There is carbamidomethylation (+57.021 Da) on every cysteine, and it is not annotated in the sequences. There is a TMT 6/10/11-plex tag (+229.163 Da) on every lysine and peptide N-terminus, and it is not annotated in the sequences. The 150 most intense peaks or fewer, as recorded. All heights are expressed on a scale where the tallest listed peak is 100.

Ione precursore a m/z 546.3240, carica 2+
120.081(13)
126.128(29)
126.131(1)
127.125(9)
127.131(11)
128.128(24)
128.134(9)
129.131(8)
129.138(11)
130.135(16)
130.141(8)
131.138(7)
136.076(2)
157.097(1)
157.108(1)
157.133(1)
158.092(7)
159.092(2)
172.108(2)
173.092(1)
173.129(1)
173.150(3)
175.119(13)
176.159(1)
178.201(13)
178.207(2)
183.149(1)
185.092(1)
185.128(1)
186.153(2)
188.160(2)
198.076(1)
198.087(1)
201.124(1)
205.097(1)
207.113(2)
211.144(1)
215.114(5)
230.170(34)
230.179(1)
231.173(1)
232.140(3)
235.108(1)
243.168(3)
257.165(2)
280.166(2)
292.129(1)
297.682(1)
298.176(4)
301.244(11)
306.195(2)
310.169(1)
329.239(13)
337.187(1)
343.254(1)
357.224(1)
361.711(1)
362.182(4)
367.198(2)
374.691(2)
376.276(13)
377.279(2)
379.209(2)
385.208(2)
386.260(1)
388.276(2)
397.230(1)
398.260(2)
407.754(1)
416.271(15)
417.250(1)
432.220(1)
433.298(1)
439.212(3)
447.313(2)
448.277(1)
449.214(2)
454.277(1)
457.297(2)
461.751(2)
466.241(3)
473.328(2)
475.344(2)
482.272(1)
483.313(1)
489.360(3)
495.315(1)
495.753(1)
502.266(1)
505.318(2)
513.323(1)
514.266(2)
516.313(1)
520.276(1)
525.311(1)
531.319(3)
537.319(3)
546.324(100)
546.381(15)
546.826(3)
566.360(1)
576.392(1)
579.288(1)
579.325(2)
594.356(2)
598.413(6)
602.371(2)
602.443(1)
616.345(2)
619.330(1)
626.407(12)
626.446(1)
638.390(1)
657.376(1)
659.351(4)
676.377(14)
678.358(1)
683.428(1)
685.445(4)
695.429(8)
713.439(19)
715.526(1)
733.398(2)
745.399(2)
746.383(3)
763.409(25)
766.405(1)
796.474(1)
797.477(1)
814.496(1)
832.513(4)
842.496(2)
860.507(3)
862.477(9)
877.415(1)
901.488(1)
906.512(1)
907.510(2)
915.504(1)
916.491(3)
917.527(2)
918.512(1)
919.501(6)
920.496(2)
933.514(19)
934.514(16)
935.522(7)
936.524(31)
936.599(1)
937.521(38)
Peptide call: VSPLSFGR
Posterior probability: 99%
Modifications: only the fixed ones; Chemical formula: C47[13C]4H83N12[15N]O13; Calculated monoisotopic mass: 1090.6338 Da; Matched intensity: 65%; Organism: Mus musculus; Observed mass: 1090.633 Da
Matched peaks:
| m/z | ion |
|---|---|
| 120.081 | Imm-F |
| 126.128 | reporter ion |
| 126.131 | reporter ion |
| 127.125 | reporter ion |
| 127.131 | reporter ion |
| 128.128 | reporter ion |
| 128.134 | reporter ion |
| 129.131 | reporter ion |
| 129.138 | reporter ion |
| 130.135 | reporter ion |
| 130.141 | reporter ion |
| 131.138 | reporter ion |
| 157.097 | int. SP-CO |
| 157.108 | y(1)-H2O |
| 158.092 | y(1)-NH3 |
| 173.129 | int. LS-CO |
| 175.119 | y(1) |
| 183.149 | int. PL-CO |
| 185.092 | int. SP |
| 201.124 | int. LS |
| 205.097 | int. FG |
| 207.113 | int. SF-CO |
| 211.144 | int. PL |
| 215.114 | y(2)-NH3 |
| 230.170 | cleaved tag |
| 231.173 | cleaved tag isotope |
| 232.140 | y(2) |
| 235.108 | int. SF |
| 280.166 | int. SPL-H2O |
| 292.129 | int. SFG |
| 298.176 | int. SPL |
| 301.244 | a(1) |
| 329.239 | b(1) |
| 362.182 | y(3)-NH3 |
| 379.209 | y(3) |
| 385.208 | int. SPLS |
| 388.276 | a(2) |
| 398.260 | b(2)-H2O |
| 416.271 | b(2) |
| 449.214 | y(4)-NH3 |
| 466.241 | y(4) |
| 495.315 | b(3)-H2O |
| 502.266 | int. PLSFG |
| 513.323 | b(3) |
| 537.319 | parent-H2O²⁺ |
| 546.324 | parent²⁺ |
| 546.826 | parent²⁺ isotope |
| 579.325 | y(5) |
| 598.413 | a(4) |
| 626.407 | b(4) |
| 659.351 | y(6)-NH3 |
| 676.377 | y(6) |
| 685.445 | a(5) |
| 695.429 | b(5)-H2O |
| 713.439 | b(5) |
| 745.399 | y(7)-H2O |
| 746.383 | y(7)-NH3 |
| 763.409 | y(7) |
| 832.513 | a(6) |
| 842.496 | b(6)-H2O |
| 860.507 | b(6) |
| 917.527 | b(7) |

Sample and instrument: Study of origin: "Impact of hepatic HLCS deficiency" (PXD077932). Sampled organism(s): Mus musculus. Sample details: run type: fraction series; material: liver; genotype: Hlcs floxed; time: 24 h fasted; tmt mix: eGFP-injected control and iCre-injected Hlcs liver knockout; fraction: 9. Proteins were digested with trypsin. Data were collected with HCD fragmentation on Orbitrap Fusion Lumos.